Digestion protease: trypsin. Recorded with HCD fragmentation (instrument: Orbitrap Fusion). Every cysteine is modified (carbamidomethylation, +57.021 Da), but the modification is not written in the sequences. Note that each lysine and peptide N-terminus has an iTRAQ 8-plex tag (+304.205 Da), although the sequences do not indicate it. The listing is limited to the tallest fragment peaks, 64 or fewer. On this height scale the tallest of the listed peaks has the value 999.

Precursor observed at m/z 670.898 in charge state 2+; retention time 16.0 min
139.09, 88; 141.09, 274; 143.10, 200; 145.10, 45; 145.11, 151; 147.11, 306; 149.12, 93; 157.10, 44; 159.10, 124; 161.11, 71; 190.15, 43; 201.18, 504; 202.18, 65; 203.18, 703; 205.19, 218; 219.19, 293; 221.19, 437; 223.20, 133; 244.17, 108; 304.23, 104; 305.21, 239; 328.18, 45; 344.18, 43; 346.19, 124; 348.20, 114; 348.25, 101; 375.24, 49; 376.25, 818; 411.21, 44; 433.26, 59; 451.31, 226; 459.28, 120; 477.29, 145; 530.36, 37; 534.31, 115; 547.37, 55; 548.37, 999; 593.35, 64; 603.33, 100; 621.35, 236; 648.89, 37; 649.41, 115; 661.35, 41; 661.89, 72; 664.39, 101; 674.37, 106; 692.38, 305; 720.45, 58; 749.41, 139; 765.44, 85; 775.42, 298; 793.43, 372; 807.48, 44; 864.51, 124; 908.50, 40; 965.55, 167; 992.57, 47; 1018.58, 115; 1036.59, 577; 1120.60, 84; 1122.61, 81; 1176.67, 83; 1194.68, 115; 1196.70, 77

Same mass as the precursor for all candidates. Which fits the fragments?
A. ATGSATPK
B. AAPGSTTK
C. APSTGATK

Candidate A, ATGSATPK. Matched b and y ions: 13 for A, 3 for B and 3 for C.

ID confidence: 99%
Annotated peaks:
451.31: y1
548.37: y2
649.41: y3
720.45: y4
807.48: y5
864.51: y6
965.55: y7
376.25: b1
477.29: b2
534.31: b3
621.35: b4
692.38: b5
793.43: b6
530.36: y2-H2O
459.28: b2-H2O
603.33: b4-H2O
674.37: b5-H2O
775.42: b6-H2O
348.25: a1
593.35: a4
664.39: a5
765.44: a6
661.89: parent-H2O²⁺